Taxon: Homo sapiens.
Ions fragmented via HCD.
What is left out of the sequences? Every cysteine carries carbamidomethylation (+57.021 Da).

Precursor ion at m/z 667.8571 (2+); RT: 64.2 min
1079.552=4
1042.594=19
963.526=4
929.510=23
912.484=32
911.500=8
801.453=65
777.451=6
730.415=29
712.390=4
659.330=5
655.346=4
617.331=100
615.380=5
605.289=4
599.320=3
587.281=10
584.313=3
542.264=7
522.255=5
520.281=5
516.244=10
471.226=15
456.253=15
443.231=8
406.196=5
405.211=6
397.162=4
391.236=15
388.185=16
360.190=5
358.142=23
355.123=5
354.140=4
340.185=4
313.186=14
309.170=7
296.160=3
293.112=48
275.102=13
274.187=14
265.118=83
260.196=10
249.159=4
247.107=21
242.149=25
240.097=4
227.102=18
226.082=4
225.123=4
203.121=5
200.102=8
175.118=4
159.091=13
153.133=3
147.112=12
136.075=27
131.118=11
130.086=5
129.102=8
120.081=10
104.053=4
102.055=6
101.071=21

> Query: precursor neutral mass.
The m/z less the proton mass (1.00728), all multiplied by 2, is 1333.700 Da.

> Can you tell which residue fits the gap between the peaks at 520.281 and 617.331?
The gap amounts to 97.050; the matching residue is proline (P) at residue mass 97.053.

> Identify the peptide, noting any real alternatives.
- EYLQALPEMLK (high)

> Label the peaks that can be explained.
101.071  imm. Q
102.055  a1
104.053  imm. M
129.102  y1-18
130.086  y1-17
136.075  imm. Y
147.112  y1
200.102  internal QA
227.102  internal PE
242.149  internal LQ
260.196  y2
265.118  a2
275.102  b2-18
293.112  b2
309.170  y5^2
313.186  internal LQA
340.185  internal LPE
358.142  internal PEM
388.185  b3-18
391.236  y3
405.211  internal YLQ
406.196  b3
456.253  y8-18^2
471.226  internal LPEM
516.244  b4-18
520.281  y4
587.281  b5-18
599.320  y5-18
605.289  b5
617.331  y5
730.415  y6
801.453  y7
911.500  y8-18
912.484  y8-17
929.510  y8
1042.594  y9

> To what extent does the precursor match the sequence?
Calc. m/z 667.8549, error +3.3 ppm.

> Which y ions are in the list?
y1, y2, y3, y4, y5, y6, y7, y8 and y9.